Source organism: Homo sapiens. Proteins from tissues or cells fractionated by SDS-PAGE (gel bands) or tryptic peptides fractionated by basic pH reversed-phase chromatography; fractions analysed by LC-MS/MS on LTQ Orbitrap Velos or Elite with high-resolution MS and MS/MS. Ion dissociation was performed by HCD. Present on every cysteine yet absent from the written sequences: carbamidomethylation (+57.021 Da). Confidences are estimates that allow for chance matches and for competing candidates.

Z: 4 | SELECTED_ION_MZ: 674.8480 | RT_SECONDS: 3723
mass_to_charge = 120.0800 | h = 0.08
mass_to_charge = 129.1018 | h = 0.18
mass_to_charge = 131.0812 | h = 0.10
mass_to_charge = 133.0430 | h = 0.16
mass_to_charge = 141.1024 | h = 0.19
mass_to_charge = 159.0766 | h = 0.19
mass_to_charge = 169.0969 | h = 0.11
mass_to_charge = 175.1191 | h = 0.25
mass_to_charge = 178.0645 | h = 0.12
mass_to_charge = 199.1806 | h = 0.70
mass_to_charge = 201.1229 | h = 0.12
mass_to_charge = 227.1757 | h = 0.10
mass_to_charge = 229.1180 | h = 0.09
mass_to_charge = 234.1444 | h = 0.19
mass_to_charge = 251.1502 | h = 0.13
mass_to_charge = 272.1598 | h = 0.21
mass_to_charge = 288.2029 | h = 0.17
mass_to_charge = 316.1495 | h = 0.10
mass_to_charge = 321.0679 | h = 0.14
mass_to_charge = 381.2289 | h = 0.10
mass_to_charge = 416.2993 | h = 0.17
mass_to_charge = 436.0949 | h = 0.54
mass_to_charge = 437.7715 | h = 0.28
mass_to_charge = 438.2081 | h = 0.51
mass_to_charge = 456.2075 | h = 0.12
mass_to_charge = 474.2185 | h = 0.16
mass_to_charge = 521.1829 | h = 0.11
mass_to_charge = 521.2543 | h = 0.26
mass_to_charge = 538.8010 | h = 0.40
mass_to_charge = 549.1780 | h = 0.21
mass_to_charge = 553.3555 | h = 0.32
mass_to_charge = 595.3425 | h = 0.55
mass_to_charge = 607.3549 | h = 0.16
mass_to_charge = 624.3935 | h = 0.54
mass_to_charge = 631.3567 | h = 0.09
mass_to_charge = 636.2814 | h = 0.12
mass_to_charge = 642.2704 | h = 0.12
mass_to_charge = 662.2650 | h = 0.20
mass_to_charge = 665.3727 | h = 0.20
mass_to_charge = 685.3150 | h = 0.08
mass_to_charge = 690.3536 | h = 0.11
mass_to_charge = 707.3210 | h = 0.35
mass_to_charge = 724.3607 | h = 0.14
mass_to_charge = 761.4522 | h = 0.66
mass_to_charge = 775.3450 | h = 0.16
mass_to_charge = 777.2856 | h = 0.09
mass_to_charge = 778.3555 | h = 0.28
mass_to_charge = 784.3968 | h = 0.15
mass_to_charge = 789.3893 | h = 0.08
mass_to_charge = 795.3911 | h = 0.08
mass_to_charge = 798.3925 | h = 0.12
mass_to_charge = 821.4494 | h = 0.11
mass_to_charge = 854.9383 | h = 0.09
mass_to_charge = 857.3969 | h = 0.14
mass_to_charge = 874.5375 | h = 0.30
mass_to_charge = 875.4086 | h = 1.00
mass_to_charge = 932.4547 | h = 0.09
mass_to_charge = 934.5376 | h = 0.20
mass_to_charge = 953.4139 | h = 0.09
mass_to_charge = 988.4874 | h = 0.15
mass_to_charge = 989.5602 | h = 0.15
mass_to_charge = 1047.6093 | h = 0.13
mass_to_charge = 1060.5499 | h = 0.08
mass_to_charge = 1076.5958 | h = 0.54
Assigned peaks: y1 +R at 175.1191; y2 +L at 288.2029; y3 +K at 416.2993; y4 +H at 553.3555; y5 +A at 624.3935; y6 +H at 761.4522; y6^2 at 381.2289; y7 +L at 874.5375; y7^2 at 437.7715; y8 +D at 989.5602; y9 +S at 1076.5958; y9^2 at 538.8010; y10^2 +L at 595.3425; b9 at 953.4139; y12-H2O^2 at 665.3727; internal ALS at 272.1598; internal LSD at 316.1495
Top hit: NAVAHVDDMPNALSALSDLHAHKLR as its M+1 isotope
Estimated probability: 0.85
Close rivals: NAVAHVDDMPN[+0.9840]ALSALSDLHAHKLR 0.05
Modified residues: none; Elemental formula: C115H187N37O36S; Theoretical neutral mass: 2694.3660 Da; Share of listed intensity explained: 36%; Bond coverage: 11 of 24; Protein's organism: Homo sapiens; Measured neutral mass: 2695.363 Da (M+1 peak); Residues the ladder does not order: N1-M9, P10-A15